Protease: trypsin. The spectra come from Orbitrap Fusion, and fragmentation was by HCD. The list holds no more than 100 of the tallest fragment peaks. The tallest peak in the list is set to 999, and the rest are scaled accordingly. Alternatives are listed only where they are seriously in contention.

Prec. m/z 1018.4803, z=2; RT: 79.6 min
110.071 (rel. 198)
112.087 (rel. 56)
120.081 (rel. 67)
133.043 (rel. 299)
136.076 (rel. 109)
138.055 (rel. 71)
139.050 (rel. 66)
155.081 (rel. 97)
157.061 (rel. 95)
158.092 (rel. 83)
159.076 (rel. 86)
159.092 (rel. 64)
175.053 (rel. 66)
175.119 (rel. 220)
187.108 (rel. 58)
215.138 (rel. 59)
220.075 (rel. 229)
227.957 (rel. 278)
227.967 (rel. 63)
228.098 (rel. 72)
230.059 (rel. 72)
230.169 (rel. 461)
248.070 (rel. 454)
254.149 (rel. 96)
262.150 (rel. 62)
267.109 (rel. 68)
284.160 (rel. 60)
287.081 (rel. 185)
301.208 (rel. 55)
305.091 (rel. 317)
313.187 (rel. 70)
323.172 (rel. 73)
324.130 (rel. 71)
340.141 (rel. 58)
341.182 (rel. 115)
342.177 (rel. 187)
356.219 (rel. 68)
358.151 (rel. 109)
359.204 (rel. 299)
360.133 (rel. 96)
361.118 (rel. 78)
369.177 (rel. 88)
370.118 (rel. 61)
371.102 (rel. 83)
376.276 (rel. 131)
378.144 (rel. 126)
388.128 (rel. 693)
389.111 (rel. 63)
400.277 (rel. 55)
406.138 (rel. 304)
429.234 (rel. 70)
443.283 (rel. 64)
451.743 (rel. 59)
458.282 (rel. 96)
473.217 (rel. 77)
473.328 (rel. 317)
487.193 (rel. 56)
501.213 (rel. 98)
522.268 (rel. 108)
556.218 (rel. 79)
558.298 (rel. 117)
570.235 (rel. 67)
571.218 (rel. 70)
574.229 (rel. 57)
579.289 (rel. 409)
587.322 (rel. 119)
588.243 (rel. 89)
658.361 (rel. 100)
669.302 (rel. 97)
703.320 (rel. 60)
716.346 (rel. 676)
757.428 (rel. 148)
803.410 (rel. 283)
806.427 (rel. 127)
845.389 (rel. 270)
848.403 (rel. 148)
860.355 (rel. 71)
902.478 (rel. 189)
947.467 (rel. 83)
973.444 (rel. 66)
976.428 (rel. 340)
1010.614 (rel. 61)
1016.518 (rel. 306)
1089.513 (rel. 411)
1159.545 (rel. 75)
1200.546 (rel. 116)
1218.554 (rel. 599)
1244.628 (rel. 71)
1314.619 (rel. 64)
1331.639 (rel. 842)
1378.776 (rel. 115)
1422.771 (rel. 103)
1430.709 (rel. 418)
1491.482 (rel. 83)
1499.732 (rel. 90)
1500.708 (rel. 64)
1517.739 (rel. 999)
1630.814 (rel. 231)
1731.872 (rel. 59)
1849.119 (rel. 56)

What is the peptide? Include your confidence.
C[+57.0215]SGTISVLELMEHGYPSR, 0.99

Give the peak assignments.
mz,ion
175.119,y1
262.150,y2
359.204,y3
522.268,y4
579.289,y5
716.346,y6
845.389,y7
976.428,y8
1089.513,y9
1218.554,y10
1331.639,y11
1430.709,y12
1517.739,y13
1630.814,y14
1731.872,y15
248.070,b2
305.091,b3
406.138,b4
158.092,y1-NH3
342.177,y3-NH3
1200.546,y10-H2O
1314.619,y11-NH3
1499.732,y13-H2O
1500.708,y13-NH3
230.059,b2-H2O
287.081,b3-H2O
388.128,b4-H2O
501.213,b5-H2O
588.243,b6-H2O
133.043,a1
220.075,a2
378.144,a4
159.076,int(GT)
187.108,int(SV)
215.138,int(TI)
267.109,int(EH)
324.130,int(EHG)
356.219,int(LEL)
358.151,int(HGY)
429.234,int(SVLE)
487.193,int(EHGY)
110.071,imm. H
112.087,imm. R-NH3
136.076,imm. Y